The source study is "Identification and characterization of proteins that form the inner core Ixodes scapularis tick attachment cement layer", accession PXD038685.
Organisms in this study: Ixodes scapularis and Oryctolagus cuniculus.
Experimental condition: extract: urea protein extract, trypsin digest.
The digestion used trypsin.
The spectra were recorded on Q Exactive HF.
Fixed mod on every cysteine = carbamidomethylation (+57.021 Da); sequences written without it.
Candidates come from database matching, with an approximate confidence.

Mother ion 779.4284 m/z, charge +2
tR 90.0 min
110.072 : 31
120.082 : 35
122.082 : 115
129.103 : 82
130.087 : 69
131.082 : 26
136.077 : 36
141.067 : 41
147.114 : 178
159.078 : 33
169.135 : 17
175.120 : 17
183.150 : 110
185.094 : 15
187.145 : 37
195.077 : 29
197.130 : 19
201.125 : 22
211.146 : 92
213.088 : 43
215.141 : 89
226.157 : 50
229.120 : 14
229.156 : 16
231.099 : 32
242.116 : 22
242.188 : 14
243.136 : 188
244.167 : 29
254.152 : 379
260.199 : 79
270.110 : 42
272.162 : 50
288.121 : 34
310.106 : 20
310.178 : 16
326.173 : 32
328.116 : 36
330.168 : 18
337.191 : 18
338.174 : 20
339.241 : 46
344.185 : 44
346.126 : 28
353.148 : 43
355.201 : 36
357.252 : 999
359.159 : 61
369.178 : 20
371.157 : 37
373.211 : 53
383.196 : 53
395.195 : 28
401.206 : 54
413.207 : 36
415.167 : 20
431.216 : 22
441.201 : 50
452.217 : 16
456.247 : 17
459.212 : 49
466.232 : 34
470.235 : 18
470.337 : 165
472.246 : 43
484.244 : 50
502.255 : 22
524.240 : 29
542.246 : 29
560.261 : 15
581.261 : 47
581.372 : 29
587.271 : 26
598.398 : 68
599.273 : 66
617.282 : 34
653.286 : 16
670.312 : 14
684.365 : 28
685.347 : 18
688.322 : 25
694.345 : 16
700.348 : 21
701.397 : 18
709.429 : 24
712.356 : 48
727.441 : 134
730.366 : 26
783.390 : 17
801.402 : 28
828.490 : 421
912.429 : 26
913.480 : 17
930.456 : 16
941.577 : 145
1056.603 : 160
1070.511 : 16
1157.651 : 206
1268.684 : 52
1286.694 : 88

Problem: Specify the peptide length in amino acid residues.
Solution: 14 residues long.

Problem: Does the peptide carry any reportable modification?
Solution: No.

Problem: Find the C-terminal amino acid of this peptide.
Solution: Residue: lysine (K).

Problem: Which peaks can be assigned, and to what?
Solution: 147.114 -> y1 +K, 260.199 -> y2 +L, 357.252 -> y3 +P, 470.337 -> y4 +I, 598.398 -> y5 +Q, 727.441 -> y6 +E, 828.490 -> y7 +T, 941.577 -> y8 +I, 1056.603 -> y9 +D, 1157.651 -> y10 +T, 1286.694 -> y11 +E, 159.078 -> b2 +GT, 272.162 -> b3 +I, 401.206 -> b4 +E, 502.255 -> b5 +T, 617.282 -> b6 +D, 730.366 -> b7 +I, 129.103 -> y1-H2O, 130.087 -> y1-NH3, 242.188 -> y2-H2O, 339.241 -> y3-H2O, 581.372 -> y5-NH3, 709.429 -> y6-H2O, 1268.684 -> y11-H2O, 141.067 -> b2-H2O, 254.152 -> b3-H2O, 383.196 -> b4-H2O, 484.244 -> b5-H2O, 599.273 -> b6-H2O, 712.356 -> b7-H2O, 1070.511 -> b10-H2O, 131.082 -> a2, 244.167 -> a3, 373.211 -> a4, 183.150 -> internal IP-CO, 187.145 -> internal TI-CO, 197.130 -> internal TI-H2O, 201.125 -> internal DI-CO, 211.146 -> internal IP, 213.088 -> internal ET-H2O, 215.141 -> internal TI, 229.120 -> internal DI, 231.099 -> internal ET, 243.136 -> internal IE, 326.173 -> internal TIE-H2O, 328.116 -> internal ETD-H2O, 330.168 -> internal TDI, 344.185 -> internal TIE, 346.126 -> internal ETD, 359.159 -> internal TEQ, 431.216 -> internal TDIT, 459.212 -> internal IETD, 472.246 -> internal ITEQ

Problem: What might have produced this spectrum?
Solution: GTIETDITEQIPLK (very high)

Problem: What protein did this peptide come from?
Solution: Putative vitellogenin-b (A0A4D5RKK6, Ixodes scapularis), residues 73 to 86 (shared; other genes: 2).